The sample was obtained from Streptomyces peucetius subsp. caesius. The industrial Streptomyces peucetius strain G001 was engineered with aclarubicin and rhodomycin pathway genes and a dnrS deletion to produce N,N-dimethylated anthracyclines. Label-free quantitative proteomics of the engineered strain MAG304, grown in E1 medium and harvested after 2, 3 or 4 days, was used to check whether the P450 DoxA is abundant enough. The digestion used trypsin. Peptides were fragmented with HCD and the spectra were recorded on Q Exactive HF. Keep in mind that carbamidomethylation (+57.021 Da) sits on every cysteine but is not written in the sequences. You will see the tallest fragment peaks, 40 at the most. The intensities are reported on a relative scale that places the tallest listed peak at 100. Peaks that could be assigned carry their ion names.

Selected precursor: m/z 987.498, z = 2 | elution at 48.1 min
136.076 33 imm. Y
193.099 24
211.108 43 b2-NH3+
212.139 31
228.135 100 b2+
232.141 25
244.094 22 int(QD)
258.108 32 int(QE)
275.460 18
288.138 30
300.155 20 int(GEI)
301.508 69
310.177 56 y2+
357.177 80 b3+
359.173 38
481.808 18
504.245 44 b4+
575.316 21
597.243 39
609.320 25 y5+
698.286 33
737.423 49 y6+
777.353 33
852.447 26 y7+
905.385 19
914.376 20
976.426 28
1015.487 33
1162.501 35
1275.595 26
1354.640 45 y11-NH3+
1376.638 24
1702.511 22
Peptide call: VQEFVQDLYDKGEIYK
Reliability: very likely
Next best: none found
PTMs: none; Formula: C91H136N20O29; Theoretical neutral mass: 1972.9782 Da; Matched intensity: 50%; Cleavages seen: 7 of 15; Protein match: Methionine--tRNA ligase (metG, A0ABY6I8N3); Residues: 114-129; Precursor neutral mass: 1972.981 Da; Order not shown by the fragments: V1-Q2, V5-Y9, G12-I14, Y15-K16